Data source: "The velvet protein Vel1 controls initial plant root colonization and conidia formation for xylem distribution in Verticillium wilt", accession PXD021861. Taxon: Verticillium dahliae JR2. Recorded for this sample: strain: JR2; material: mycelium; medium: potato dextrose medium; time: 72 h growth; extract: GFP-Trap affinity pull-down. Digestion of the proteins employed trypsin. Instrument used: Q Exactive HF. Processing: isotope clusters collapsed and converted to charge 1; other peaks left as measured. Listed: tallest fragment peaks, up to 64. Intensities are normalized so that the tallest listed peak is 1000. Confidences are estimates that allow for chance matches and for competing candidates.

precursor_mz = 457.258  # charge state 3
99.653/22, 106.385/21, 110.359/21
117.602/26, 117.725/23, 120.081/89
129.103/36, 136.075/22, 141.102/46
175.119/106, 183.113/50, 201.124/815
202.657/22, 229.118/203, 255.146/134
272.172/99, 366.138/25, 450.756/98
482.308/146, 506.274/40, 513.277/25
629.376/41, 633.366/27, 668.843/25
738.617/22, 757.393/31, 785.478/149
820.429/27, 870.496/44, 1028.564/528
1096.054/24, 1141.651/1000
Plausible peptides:
#1 DLIQDRFPLPR [confident, 99%]
Molecular formula: C62H100N18O17
Share of listed intensity explained: 87%
Bonds covered: 8 of 10
Measured neutral mass: 1368.752 Da
Peak assignments: 1141.651 y9 | 201.124 a2 | 1028.564 y8 | 229.118 b2 | 785.478 y6 | 482.308 y4 | 255.146 y2-NH3 | 175.119 y1 | 272.172 y2 | 450.756 y7++ | 120.081 imm. F | 629.376 y5 | 506.274 y8-NH3++ | 513.277 internal IQDR